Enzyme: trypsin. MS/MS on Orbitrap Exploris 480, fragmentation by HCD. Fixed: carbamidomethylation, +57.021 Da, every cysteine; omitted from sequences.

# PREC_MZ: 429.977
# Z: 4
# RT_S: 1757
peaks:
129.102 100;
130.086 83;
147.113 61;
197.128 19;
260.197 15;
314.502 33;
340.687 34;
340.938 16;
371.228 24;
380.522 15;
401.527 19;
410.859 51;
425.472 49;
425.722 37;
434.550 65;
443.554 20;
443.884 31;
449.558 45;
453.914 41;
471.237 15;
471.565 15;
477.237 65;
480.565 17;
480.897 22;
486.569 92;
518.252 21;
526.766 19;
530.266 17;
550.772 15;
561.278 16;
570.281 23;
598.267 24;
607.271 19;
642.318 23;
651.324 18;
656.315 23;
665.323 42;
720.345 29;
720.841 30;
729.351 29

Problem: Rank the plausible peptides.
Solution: ELDRRRDECVQLK [near certain]

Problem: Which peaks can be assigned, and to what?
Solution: {"y1-H2O": 129.102, "y1-NH3": 130.086, "y1": 147.113, "y2": 260.197, "b7+++": 314.502, "y10++++": 340.687, "y10++++ M+1": 340.938, "y3-NH3": 371.228, "b9+++": 410.859, "precursor-H2O++++": 425.472, "precursor-NH3++++": 425.722, "b10+++": 443.884, "y10+++": 453.914, "b11+++": 486.569, "b8-H2O++": 526.766, "b9-NH3++": 607.271, "b10-H2O++": 656.315, "b10++": 665.323, "b11-H2O++": 720.345, "b11-NH3++": 720.841, "b11++": 729.351}